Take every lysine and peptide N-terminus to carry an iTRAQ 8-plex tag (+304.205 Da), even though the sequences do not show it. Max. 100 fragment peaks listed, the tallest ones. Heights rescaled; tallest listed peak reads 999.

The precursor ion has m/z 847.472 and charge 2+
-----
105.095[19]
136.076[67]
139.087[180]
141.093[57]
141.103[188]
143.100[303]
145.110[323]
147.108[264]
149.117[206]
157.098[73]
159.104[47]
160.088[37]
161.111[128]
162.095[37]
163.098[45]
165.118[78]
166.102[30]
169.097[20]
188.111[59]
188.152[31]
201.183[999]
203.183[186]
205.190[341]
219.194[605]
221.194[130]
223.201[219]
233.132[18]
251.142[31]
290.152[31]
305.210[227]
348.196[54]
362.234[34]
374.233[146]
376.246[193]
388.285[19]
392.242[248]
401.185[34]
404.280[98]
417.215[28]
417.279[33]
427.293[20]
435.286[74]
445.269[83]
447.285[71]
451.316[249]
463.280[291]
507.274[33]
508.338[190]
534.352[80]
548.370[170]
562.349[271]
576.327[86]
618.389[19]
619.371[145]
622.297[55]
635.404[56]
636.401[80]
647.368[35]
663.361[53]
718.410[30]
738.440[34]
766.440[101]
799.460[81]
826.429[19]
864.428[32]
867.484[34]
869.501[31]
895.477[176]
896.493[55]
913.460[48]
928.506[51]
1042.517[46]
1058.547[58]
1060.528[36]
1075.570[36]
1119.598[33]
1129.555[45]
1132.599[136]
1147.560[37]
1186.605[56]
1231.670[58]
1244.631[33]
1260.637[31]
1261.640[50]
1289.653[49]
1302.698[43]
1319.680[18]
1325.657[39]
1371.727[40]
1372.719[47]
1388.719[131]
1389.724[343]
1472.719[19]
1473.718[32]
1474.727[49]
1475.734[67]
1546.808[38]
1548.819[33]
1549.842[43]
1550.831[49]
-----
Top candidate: SAVGFEYQGK (confidence 0.99)
Formula: C63[13C]14H120N18[15N]2O22
Monoisotopic mass: 1692.9296 Da
Cleavages seen: 9 of 9
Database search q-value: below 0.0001
Taxon: Acanthochromis polyacanthus
Precursor neutral mass: 1692.929 Da
Ion assignments:
* 451.316 = y1
* 508.338 = y2
* 636.401 = y3
* 799.460 = y4
* 928.506 = y5
* 1075.570 = y6
* 1132.599 = y7
* 1231.670 = y8
* 1302.698 = y9
* 392.242 = b1
* 463.280 = b2
* 562.349 = b3
* 619.371 = b4
* 766.440 = b5
* 895.477 = b6
* 1058.547 = b7
* 1186.605 = b8
* 618.389 = y3-H2O
* 445.269 = b2-H2O
* 435.286 = a2
* 534.352 = a3
* 738.440 = a5
* 867.484 = a6
* 136.076 = imm. Y
* 305.210 = tag ion
Apparently also in the isolation window: AAESYSFSPK/2 at m/z 847.97, with b2 447.285, y2 548.370, b3 576.327, y3 635.404, b4 663.361, b5 826.429, y5 869.501, b6 913.460, b7 1060.528, y7 1119.598, b8 1147.560, y9 1319.680

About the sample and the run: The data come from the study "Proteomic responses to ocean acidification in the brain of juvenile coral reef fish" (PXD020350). The sample originates from Acanthochromis polyacanthus. Conditions of this sample: material: whole brain; time: juvenile, 5 weeks old; extract: protein, tryptic peptides, SCX fractionated; mixed channels: control and elevated CO2 (short-term, long-term, inter-generational) for sensitive and tolerant parental phenotypes. Protein digestion was performed with trypsin. Acquisition instrument: Q Exactive HF.